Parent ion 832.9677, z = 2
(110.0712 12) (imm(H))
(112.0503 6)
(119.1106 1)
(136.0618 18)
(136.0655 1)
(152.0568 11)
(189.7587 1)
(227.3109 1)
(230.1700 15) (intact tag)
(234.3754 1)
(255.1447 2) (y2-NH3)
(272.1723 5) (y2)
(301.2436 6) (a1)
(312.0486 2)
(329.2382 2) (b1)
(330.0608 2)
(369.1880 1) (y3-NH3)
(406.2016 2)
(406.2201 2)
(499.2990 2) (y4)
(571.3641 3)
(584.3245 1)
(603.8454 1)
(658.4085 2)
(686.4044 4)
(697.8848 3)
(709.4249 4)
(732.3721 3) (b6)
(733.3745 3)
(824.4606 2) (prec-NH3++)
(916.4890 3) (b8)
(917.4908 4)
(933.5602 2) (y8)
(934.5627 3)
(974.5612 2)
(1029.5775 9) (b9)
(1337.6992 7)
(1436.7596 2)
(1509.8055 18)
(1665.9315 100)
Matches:
- [TMT6plex]-VGSSGDIALHINPR (90%)
Modifications: a TMT 6/10/11-plex tag on the N-terminus
Formula: C69[13C]4H122N21[15N]O22
Explained intensity: 23%
Cleavages seen: 6 of 13
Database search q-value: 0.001
Organism: Homo sapiens
Measured neutral mass: 1663.921 Da
Residues the ladder does not order: G2-D6, I7-A8, I11-N12, P13-R14

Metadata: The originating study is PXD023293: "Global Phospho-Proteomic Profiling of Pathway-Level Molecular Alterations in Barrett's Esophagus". The sample analysed here came from Homo sapiens. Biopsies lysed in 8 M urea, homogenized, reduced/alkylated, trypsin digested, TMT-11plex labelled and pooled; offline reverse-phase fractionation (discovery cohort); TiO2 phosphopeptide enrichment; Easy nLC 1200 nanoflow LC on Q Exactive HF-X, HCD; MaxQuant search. Proteins were digested with trypsin. The mass spectrometer was Q Exactive HF-X. Multiply charged fragments may be listed at their singly charged m/z, since the data were charge-deconvoluted.